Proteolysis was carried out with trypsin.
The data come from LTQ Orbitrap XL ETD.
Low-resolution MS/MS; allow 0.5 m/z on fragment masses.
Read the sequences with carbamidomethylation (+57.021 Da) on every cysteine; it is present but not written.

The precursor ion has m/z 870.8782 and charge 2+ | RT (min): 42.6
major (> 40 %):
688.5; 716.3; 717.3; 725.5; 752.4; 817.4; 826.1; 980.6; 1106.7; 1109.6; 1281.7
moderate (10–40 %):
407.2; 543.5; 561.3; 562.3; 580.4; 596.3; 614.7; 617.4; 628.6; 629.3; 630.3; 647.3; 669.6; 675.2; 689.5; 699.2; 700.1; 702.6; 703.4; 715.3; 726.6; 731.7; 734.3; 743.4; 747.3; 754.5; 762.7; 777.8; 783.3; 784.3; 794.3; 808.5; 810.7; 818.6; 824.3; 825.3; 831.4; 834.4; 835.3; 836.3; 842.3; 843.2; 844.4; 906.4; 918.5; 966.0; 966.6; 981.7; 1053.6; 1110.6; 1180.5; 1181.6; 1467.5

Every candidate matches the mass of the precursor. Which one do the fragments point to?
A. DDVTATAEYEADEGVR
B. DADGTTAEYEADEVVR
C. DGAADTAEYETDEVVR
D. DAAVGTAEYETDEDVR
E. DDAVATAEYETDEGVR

Best fit: B

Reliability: 99%
Explained peaks: 617.4 is y5; 688.5 is y6; 817.4 is y7; 980.6 is y8; 1109.6 is y9; 1180.5 is y10; 1281.7 is y11; 561.3 is b6; 1053.6 is b10; 1467.5 is b14; 743.4 is b8-H2O; 906.4 is b9-H2O; 689.5 is y6 iso1; 818.6 is y7 iso1; 981.7 is y8 iso1; 1110.6 is y9 iso1; 1181.6 is y10 iso1